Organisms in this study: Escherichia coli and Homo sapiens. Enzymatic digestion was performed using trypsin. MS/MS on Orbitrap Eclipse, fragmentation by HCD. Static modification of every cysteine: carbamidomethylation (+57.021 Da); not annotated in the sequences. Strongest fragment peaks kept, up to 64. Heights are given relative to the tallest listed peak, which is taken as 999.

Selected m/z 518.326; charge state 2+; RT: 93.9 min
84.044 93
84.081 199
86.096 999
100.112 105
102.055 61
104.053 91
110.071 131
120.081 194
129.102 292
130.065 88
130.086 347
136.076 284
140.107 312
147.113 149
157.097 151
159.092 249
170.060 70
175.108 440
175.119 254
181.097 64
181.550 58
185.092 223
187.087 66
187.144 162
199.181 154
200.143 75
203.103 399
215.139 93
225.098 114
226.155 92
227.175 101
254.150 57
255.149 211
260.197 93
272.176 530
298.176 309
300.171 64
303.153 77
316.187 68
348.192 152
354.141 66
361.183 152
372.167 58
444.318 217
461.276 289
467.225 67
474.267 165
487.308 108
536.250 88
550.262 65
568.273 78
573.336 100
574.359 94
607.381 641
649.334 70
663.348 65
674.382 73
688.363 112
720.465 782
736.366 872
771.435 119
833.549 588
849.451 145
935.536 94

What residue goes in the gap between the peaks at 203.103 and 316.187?
The gap comes to 113.084. The residue that fits is leucine or isoleucine (L/I), residue mass 113.084.

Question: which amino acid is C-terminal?
It is lysine (K).

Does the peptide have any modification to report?
Yes, the peptide is modified: propionylation on K6.

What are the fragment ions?
147.11: y1 +K
260.20: y2 +L
444.32: y3 +K(prop)
607.38: y4 +Y
720.47: y5 +L
833.55: y6 +I
203.10: b2 +TT
316.19: b3 +I
129.10: y1-H2O
130.09: y1-NH3
185.09: b2-H2O
298.18: b3-H2O
175.11: a2
187.14: internal TI-CO
199.18: internal IL-CO
215.14: internal TI
227.18: internal IL
348.19: internal YK(prop)
461.28: internal LYK(prop)
574.36: internal ILYK(prop)
84.08: imm K-NH3
86.10: imm L/I
136.08: imm Y

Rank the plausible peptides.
{"TTILYK(prop)LK": "fairly confident, 90%"}